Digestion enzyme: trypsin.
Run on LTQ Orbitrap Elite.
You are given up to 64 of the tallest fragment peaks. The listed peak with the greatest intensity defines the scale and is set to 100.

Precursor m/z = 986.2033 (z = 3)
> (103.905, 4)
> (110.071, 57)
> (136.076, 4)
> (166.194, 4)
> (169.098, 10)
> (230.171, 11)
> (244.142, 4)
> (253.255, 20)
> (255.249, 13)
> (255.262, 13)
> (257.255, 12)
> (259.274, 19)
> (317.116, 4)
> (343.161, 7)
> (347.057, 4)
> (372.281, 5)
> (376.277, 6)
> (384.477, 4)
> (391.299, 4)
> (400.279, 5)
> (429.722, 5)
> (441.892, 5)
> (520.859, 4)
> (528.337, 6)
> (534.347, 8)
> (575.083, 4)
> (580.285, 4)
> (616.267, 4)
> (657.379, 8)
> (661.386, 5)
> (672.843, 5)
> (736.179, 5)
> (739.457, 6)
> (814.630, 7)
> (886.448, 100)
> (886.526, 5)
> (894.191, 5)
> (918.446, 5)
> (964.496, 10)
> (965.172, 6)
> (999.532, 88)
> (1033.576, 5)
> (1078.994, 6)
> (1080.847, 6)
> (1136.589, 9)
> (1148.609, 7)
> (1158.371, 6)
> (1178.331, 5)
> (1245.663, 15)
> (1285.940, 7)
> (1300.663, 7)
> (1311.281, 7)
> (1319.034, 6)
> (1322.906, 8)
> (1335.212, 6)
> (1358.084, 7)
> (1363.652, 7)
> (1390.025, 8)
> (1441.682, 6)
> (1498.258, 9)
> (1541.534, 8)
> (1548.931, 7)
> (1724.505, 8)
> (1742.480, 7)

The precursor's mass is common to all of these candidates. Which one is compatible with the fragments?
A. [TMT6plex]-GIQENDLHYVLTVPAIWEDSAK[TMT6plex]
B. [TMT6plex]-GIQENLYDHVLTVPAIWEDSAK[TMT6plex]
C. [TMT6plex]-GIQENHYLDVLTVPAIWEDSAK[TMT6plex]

A fits best. Matches among the b and y ions: 11 for A, 8 for B and 8 for C.

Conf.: very high
Identified fragments:
- 376.277: y1+
- 534.347: y3+
- 964.496: y6+
- 1148.609: y8+
- 1245.663: y9+
- 400.279: b2+
- 528.337: b3+
- 657.379: b4+
- 886.448: b6+
- 999.532: b7+
- 1136.589: b8+
- 372.281: a2+
- 169.098: internal-PA
- 343.161: internal-NDL
- 110.071: immonium H
- 136.076: immonium Y
- 230.171: intact tag